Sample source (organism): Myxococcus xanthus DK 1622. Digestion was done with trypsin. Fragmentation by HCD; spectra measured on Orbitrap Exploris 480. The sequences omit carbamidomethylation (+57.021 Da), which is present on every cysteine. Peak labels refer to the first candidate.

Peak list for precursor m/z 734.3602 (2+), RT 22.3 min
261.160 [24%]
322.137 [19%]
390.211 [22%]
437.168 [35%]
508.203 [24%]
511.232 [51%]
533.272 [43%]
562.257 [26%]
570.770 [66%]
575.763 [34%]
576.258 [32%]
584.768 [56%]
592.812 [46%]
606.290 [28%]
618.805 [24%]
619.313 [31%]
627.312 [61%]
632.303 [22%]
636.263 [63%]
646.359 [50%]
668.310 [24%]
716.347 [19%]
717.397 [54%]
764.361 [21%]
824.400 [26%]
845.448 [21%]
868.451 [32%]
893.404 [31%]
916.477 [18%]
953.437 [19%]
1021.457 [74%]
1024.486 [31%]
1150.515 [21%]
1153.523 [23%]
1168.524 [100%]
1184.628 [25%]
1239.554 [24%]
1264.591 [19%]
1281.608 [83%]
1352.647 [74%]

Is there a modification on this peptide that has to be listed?
None to report.

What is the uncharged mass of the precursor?
It comes to 1466.706 Da, via (m/z − 1.00728) × 2.

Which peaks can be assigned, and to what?
b3 at 322.14; b4 at 437.17; b5 at 508.20; b6 at 636.26; b7 at 764.36; b8 at 893.40; b9 at 1021.46; b9^2 at 511.23; b10 at 1168.52; b10^2 at 584.77; b11 at 1281.61; b12 at 1352.65; b10-H2O at 1150.52; b10-H2O^2 at 575.76; b10-NH3^2 at 576.26; b11-NH3 at 1264.59; b11-H2O^2 at 632.30; b12-NH3^2 at 668.31; int. FL at 261.16; int. KEQF at 533.27

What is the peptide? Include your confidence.
YGTDAQKEQFLAP, 99%

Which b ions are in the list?
b3, b4, b5, b6, b7, b8, b9, b10, b11 and b12.

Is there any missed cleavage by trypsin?
The enzyme failed to cut after K7, giving a count of 1.

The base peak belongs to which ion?
Identity of m/z 1168.524: b10 - the first 10 residues (YGTDAQKEQF), charge 1+.

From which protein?
Cyclohexane-1-carbonyl-CoA dehydrogenase (MXAN_3797, Q1D5U4), residues 101 to 113.